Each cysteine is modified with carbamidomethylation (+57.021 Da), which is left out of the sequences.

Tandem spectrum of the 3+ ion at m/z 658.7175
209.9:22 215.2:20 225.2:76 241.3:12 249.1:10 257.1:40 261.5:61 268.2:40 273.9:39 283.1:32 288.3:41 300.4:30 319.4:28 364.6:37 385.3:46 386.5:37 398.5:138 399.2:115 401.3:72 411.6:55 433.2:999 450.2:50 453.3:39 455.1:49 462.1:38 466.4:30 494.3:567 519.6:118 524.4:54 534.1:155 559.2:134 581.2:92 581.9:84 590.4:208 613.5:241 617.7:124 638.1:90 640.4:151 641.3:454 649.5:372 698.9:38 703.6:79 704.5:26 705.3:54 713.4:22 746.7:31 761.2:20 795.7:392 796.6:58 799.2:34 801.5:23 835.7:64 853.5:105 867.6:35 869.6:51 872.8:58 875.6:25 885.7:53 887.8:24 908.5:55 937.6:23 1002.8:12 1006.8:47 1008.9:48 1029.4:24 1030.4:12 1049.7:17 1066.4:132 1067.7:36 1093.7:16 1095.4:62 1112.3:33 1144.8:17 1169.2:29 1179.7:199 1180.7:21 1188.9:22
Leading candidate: none found
Neutral mass: 1973.131 Da

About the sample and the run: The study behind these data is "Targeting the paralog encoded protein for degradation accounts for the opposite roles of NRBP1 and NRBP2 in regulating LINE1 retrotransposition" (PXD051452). The biological material was derived from Homo sapiens. Recorded for this sample: strain: MCF-7; material: cells; extract: immunoprecipitate, in-gel trypsin digest. Digestion enzyme: trypsin. Fragments were measured at unit resolution, so match them within 0.5 m/z.